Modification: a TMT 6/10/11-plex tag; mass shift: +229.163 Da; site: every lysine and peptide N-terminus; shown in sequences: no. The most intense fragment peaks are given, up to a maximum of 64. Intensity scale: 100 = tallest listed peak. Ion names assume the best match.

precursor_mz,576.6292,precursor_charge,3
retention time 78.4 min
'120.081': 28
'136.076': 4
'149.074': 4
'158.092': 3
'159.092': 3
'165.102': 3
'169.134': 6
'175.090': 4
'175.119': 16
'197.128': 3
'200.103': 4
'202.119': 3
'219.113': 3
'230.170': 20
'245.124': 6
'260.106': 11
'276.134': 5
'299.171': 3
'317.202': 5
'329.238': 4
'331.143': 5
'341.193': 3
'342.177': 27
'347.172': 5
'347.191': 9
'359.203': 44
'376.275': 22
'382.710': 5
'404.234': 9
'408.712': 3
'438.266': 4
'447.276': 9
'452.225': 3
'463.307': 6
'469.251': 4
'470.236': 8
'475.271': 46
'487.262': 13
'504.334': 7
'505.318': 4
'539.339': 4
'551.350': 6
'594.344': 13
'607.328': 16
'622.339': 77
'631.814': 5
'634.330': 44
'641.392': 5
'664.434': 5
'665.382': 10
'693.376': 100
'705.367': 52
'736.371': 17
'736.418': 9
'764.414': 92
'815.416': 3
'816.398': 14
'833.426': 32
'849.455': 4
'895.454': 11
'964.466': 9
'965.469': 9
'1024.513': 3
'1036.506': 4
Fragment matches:
* 120.081 = F immonium
* 158.092 = y1-NH3+
* 175.119 = y1+
* 200.103 = QA internal
* 219.113 = AF internal
* 230.170 = cleaved tag
* 245.124 = y2-NH3+
* 260.106 = MQ internal
* 276.134 = FQ internal
* 317.202 = b1+
* 331.143 = AMQ internal
* 341.193 = y3-H2O+
* 342.177 = y3-NH3+
* 347.172 = QAF internal
* 359.203 = y3+
* 404.234 = b2+
* 447.276 = a3+
* 469.251 = y4-H2O+
* 470.236 = y4-NH3+
* 475.271 = b3+
* 487.262 = y4+
* 594.344 = a4+
* 622.339 = b4+
* 634.330 = y5+
* 665.382 = a5+
* 693.376 = b5+
* 705.367 = y6+
* 736.418 = a6+
* 764.414 = b6+
* 815.416 = y7-H2O+
* 816.398 = y7-NH3+
* 833.426 = y7+
* 895.454 = b7+
* 964.466 = y8+
* 965.469 = y8+ 13C
Best hit: SSAFAAMQAFQPSR
Match confidence: almost certain, 99%
PTMs: only the fixed ones | Chemical formula: C73[13C]4H119N20[15N]O22S | Theoretical neutral mass: 1726.8664 Da | Error: -0.4 ppm | Intensity explained: 82% | Source protein: PDZ and LIM domain protein Zasp (Zasp52, A1ZA47) | Protein positions: 1100-1113 | Taxon: Drosophila melanogaster | Precursor neutral mass: 1726.866 Da

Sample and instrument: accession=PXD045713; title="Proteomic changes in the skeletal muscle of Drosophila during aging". The specimen is from Drosophila melanogaster. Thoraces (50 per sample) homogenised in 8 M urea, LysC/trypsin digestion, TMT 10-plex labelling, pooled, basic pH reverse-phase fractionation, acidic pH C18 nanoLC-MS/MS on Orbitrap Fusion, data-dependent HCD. Recorded for this sample: run type: fraction series; strain: w1118; material: thorax (skeletal muscle), male; mixed conditions: age 1 week and 8 weeks; fraction: 7. Cleavage enzyme: trypsin. Spectra were acquired by HCD fragmentation; the instrument was Orbitrap Fusion.